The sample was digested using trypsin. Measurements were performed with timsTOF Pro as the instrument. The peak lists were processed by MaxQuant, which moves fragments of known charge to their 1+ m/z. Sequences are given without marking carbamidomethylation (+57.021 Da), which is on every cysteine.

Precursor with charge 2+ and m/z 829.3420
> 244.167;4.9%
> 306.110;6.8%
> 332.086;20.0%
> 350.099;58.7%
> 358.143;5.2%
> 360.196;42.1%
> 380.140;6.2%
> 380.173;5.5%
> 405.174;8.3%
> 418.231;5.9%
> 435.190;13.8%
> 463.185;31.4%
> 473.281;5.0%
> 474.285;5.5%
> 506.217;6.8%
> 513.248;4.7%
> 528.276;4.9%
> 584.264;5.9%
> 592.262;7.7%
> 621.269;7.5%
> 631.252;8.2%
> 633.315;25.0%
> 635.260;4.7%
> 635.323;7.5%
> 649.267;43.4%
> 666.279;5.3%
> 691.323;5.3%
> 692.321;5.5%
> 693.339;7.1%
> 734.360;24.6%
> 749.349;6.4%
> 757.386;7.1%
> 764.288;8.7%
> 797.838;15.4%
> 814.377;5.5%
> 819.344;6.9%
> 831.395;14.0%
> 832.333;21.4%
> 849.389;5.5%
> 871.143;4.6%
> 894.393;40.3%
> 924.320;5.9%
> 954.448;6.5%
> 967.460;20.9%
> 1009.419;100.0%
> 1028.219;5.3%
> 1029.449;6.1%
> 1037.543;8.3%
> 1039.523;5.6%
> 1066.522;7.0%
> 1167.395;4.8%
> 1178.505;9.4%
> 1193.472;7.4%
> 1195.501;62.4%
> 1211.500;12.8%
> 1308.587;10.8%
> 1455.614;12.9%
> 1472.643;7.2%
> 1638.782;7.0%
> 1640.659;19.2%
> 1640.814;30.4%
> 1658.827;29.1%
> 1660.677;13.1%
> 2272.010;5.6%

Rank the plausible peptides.
DSM[Oxidation]IWDCTCIGAGR (99%)

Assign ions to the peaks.
332.086 -> b3-H2O | 350.099 -> b3 | 360.196 -> y4 | 435.190 -> a4 | 463.185 -> b4 | 473.281 -> y5 | 621.269 -> a5 | 631.252 -> b5-H2O | 633.315 -> y6 | 649.267 -> b5 | 734.360 -> y7 | 764.288 -> b6 | 894.393 -> y8 | 924.320 -> b7 | 1009.419 -> y9 | 1167.395 -> b9-H2O | 1195.501 -> y10 | 1308.587 -> y11 | 1455.614 -> y12

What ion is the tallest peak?
m/z 1009.419 is y9: the last 9 residues (DCTCIGAGR), charge 1+.

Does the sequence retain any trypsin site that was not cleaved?
None were missed.

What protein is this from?
Fibronectin (FN1, P02751), residues 117 to 130.

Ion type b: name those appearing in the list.
b3, b4, b5, b6 and b7.